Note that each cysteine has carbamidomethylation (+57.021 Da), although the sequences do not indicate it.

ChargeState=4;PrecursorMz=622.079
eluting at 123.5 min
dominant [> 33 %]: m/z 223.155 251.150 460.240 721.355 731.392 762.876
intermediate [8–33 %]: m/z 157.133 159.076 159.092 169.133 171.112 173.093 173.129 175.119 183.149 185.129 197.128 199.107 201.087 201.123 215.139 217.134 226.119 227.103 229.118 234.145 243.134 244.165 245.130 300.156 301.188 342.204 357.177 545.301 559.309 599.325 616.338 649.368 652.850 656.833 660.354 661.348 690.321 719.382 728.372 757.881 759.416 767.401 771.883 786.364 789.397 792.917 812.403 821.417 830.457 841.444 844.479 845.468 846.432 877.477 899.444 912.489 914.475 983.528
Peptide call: HIADLDRLSGYAETVLATVPESK (very high)
Modified residues: none
Theoretical neutral mass: 2484.2860 Da
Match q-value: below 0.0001
Protein: Manganese ABC transporter, periplasmic protein (sitA, Q5LN46)
Protein's organism: Ruegeria pomeroyi
Precursor neutral mass: 2484.287 Da
Residues the ladder does not order: H1-I2, A3-R7, L8-A12, P20-E21, S22-K23
Marked peaks: {"int(IA-CO)": 157.133, "int(VP-CO)": 169.133, "y(3)-H2O 2+": 173.093, "int(LS-CO)": 173.129, "int(IA)": 185.129, "int(VP)": 197.128, "int(PE-CO)": 199.107, "int(AE)": 201.087, "int(LS)": 201.123, "a(2)": 223.155, "int(PE)": 227.103, "int(DL)": 229.118, "y(2)": 234.145, "b(2)": 251.150, "int(IAD)": 300.156, "y(4)": 460.240, "y(5)": 559.309, "b(12) 2+": 656.833, "y(6)": 660.354, "b(13) 2+": 721.355, "y(7)": 731.392, "b(14)-H2O 2+": 762.876, "y(15)-H2O 2+": 767.401, "b(14) 2+": 771.883, "b(15)-H2O 2+": 812.403, "b(7)": 821.417, "y(8)": 844.479}
Probably mixed in: SGPVKDSDIEQDLLAALETHSVR [z=4] - y(1) 175.119, y(5) 599.325, y(6) 728.372, b(8) 786.364, b(9) 899.444, y(8) 912.489, y(9) 983.528

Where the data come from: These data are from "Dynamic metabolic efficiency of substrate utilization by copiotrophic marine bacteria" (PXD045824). Species listed for the study: Alteromonas macleodii and Ruegeria pomeroyi DSS-3. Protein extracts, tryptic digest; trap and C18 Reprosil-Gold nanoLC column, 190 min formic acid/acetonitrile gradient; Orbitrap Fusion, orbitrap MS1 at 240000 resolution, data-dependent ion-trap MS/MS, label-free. Conditions of this sample: strain: DSS-3; material: cells; medium: glucose + acetate. Proteins were proteolysed with trypsin. Note that the instrument was Orbitrap Fusion.